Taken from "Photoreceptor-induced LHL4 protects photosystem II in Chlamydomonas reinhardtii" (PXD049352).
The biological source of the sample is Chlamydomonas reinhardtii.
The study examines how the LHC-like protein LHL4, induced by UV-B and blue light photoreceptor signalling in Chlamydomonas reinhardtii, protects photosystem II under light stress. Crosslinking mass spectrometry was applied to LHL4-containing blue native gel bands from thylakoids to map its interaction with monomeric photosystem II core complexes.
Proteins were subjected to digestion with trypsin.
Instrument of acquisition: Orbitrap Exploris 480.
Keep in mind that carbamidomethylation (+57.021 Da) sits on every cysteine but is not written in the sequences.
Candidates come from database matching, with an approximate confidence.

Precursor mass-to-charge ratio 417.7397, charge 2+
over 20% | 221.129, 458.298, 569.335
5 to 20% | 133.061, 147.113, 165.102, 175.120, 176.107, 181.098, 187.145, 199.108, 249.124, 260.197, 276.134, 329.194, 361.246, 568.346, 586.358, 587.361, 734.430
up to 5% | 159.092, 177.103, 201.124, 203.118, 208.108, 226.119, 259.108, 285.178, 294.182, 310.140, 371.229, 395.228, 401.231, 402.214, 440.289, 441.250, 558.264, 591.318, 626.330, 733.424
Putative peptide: TFQPTIK (confident)
Formula: C39H63N9O11
Theoretical neutral mass: 833.4647 Da
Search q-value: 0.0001
From protein: Uncharacterized protein (CHLRE_08g371650v5, A0A2K3DHB0)
Protein's organism: Chlamydomonas reinhardtii
Precursor neutral mass: 833.465 Da
Assignments: a2 221.13, y5-17 569.34, y4 458.30, y5-18 568.35, y1 147.11, b2 249.12, y2 260.20, y5 586.36, internal-PT-18 181.10, y3 361.25, internal-FQ 276.13, internal-PT 199.11, y4-18 440.29, y6 733.42, internal-QP 226.12